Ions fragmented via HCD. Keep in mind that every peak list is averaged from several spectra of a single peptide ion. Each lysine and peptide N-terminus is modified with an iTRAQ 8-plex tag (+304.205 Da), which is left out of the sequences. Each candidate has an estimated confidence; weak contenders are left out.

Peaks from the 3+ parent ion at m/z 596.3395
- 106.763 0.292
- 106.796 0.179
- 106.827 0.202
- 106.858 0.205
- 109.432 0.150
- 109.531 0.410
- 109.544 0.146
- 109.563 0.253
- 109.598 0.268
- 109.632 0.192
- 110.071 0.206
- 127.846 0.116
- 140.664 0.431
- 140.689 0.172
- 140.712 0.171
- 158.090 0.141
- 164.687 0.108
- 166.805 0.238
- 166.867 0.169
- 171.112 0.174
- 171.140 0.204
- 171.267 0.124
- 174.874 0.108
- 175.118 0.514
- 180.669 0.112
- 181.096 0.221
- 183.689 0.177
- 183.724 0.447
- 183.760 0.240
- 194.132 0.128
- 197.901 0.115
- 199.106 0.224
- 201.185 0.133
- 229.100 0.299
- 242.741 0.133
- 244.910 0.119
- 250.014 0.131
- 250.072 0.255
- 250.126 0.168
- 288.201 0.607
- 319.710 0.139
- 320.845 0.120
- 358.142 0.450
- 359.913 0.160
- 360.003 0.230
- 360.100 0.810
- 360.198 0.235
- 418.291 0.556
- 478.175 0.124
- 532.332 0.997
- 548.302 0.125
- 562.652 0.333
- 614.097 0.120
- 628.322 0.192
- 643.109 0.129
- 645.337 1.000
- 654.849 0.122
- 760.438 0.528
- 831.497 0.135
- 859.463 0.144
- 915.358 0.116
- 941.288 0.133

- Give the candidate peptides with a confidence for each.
  LNIDAPTIPMELR
Assignment confidence: 99%

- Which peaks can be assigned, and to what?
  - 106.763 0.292 [unknown]
- 106.796 0.179 [unknown]
- 106.827 0.202 [unknown]
- 106.858 0.205 [unknown]
- 109.432 0.150 [unknown]
- 109.531 0.410 [unknown]
- 109.544 0.146 [unknown]
- 109.563 0.253 [unknown]
- 109.598 0.268 [unknown]
- 109.632 0.192 [unknown]
- 110.071 0.206 [unknown]
- 127.846 0.116 [unknown]
- 140.664 0.431 [unknown]
- 140.689 0.172 [unknown]
- 140.712 0.171 [unknown]
- 158.090 0.141 [y1-NH3+]
- 164.687 0.108 [unknown]
- 166.805 0.238 [unknown]
- 166.867 0.169 [unknown]
- 171.112 0.174 [unknown]
- 171.140 0.204 [unknown]
- 171.267 0.124 [unknown]
- 174.874 0.108 [unknown]
- 175.118 0.514 [y1+]
- 180.669 0.112 [unknown]
- 181.096 0.221 [unknown]
- 183.689 0.177 [unknown]
- 183.724 0.447 [unknown]
- 183.760 0.240 [unknown]
- 194.132 0.128 [unknown]
- 197.901 0.115 [unknown]
- 199.106 0.224 [unknown]
- 201.185 0.133 [unknown]
- 229.100 0.299 [unknown]
- 242.741 0.133 [unknown]
- 244.910 0.119 [unknown]
- 250.014 0.131 [unknown]
- 250.072 0.255 [unknown]
- 250.126 0.168 [unknown]
- 288.201 0.607 [y2+]
- 319.710 0.139 [unknown]
- 320.845 0.120 [unknown]
- 358.142 0.450 [int. PME]
- 359.913 0.160 [unknown]
- 360.003 0.230 [unknown]
- 360.100 0.810 [unknown]
- 360.198 0.235 [unknown]
- 418.291 0.556 [b1+]
- 478.175 0.124 [unknown]
- 532.332 0.997 [b2+]
- 548.302 0.125 [y4+]
- 562.652 0.333 [unknown]
- 614.097 0.120 [unknown]
- 628.322 0.192 [y11++]
- 643.109 0.129 [unknown]
- 645.337 1.000 [y5+]
- 654.849 0.122 [unknown]
- 760.438 0.528 [b4+]
- 831.497 0.135 [b5+]
- 859.463 0.144 [y7+]
- 915.358 0.116 [unknown]
- 941.288 0.133 [unknown]

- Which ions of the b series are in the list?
  b1, b2, b4 and b5.

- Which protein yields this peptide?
  Photosystem I assembly factor PSA3, chloroplastic (PSA3, Q9M3C6), residues 176 to 188.

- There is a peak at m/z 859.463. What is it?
  That's y7+ at m/z 859.463, in other words the last 7 residues (TIPMELR), charge 1+.

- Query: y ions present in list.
  y1, y2, y4, y5, y7 and y11.